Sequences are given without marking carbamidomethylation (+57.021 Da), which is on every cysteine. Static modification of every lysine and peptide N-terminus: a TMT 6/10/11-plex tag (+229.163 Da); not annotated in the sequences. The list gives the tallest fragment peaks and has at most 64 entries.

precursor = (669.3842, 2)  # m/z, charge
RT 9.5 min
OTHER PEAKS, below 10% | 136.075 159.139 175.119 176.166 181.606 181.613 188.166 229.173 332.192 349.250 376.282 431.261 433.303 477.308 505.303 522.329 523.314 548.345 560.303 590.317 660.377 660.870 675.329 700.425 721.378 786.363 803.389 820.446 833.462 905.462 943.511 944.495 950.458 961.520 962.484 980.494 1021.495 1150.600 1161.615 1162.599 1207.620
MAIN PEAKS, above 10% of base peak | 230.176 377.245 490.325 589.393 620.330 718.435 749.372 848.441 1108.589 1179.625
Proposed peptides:
* FQDEVGGK (99%)
Mods: only the fixed ones
Mass error: +10.9 ppm
Intensity explained: 50%
Bonds covered: 7 of 7
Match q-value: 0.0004
Species: Escherichia coli
Measured neutral mass: 1336.754 Da
Residues the ladder does not order: none
Matched peaks: 349.250 is a1 | 376.282 is y1 | 377.245 is b1 | 433.303 is y2 | 477.308 is a2 | 490.325 is y3 | 505.303 is b2 | 589.393 is y4 | 620.330 is b3 | 660.377 is p-H2O++ | 660.870 is p-NH3++ | 700.425 is y5-H2O | 718.435 is y5 | 721.378 is a4 | 749.372 is b4 | 820.446 is a5 | 833.462 is y6 | 848.441 is b5 | 905.462 is b6 | 943.511 is y7-H2O | 944.495 is y7-NH3 | 961.520 is y7 | 962.484 is b7

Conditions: Taxon: Escherichia coli. The study tests how a high-abundance recombinant protein (BSA) interferes with quantification of E. coli host cell proteins in TMT-multiplexed carrier-proteome experiments. It compares MS2 and MS3 (SPS with real-time search) acquisition methods and introduces an interference detection channel to flag co-isolation and co-fragmentation. The sample: strain: DH5-alpha; material: cell lysate digest; medium: LB broth. Digestion of the proteins employed trypsin. Instrument: Orbitrap Fusion; fragmentation: HCD.